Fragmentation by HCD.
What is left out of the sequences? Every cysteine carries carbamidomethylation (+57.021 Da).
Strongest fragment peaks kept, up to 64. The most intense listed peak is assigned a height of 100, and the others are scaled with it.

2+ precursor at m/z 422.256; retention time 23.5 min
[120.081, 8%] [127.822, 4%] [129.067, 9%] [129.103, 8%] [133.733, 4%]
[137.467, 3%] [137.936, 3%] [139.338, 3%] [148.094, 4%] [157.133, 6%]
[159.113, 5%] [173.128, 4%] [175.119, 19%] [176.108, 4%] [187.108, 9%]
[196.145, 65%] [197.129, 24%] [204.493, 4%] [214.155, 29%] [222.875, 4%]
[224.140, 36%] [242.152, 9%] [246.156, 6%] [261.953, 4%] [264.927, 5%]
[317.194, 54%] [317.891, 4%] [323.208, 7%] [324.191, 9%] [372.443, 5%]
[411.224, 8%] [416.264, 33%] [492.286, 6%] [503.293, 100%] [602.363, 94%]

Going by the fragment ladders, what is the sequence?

The precursor ion (m/z 422.256, charge 2+) has a neutral mass of 842.497 Da.

y series | from C-terminus | start H2O + H+ (19.018):
y1 175.119: +156.101 = R
y2 246.156: +71.037 = A
y3 317.194: +71.038 = A
y4 416.264: +99.070 = V
y5 503.293: +87.029 = S
y6 602.363: +99.070 = V
Taking the last y ion from MH+ leaves 241.14 = possibly L/I + Q

So far the sequence reads [241.14 Da]VSVAAR, with masses in place of the unread parts.

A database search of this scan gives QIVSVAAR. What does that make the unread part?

QI accounts for the 241.14 gap (calc. 241.143).
The whole peptide comes to 842.497 Da, against 842.497 measured.

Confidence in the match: 99%
Fragment matches:
- int. VS-CO, 159.113
- y1, 175.119
- int. VS, 187.108
- a2, 214.155
- b2-H2O, 224.140
- b2, 242.152
- y2, 246.156
- y3, 317.194
- b3-H2O, 323.208
- b3-NH3, 324.191
- b4-NH3, 411.224
- y4, 416.264
- y5, 503.293
- y6, 602.363